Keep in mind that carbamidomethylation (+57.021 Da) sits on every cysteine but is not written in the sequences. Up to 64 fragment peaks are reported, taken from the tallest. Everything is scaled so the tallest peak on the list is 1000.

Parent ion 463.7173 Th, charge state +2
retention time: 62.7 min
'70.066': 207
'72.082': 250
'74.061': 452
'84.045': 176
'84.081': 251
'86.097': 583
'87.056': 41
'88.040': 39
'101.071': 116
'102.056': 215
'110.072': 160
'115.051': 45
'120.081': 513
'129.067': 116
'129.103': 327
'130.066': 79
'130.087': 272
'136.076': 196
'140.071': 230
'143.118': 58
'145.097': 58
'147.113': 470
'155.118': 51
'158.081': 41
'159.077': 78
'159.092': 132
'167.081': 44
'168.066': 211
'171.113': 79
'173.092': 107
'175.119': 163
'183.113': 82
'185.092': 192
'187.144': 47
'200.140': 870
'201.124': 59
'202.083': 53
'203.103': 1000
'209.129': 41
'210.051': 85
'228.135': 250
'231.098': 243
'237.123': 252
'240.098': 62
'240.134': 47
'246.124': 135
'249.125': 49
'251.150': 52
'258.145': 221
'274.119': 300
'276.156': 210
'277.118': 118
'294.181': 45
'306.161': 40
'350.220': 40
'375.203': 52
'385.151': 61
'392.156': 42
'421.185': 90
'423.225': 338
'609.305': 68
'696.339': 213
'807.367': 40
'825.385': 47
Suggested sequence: TESWFEK
Match confidence: 99%
Modified residues: none
Elemental formula: C43H59N9O14
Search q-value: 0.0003
From protein: Putative rRNA methyltransferase (CELE_H06I04.3, Q9N5N9)
Protein positions: 487-493
Species: Caenorhabditis elegans
Precursor neutral mass: 925.420 Da
Order not fixed by the main ion series: none
Annotation:
mz,ion
74.061,a1
84.045,immonium E-18
84.081,immonium K-17
102.056,immonium E
120.081,immonium F
129.103,y1-18
130.087,y1-17
147.113,y1
159.092,immonium W
203.103,a2
231.098,b2
258.145,y2-18
276.156,y2
421.185,SWF internal
423.225,y3
609.305,y4
696.339,y5
807.367,y6-18
825.385,y6

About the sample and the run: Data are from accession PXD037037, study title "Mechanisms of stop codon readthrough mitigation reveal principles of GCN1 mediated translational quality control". The study's record names Caenorhabditis elegans and Homo sapiens. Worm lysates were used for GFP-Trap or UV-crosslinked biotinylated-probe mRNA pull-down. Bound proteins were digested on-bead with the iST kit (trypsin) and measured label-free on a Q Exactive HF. Digest: trypsin. The instrument was Q Exactive HF, and the fragmentation method was HCD.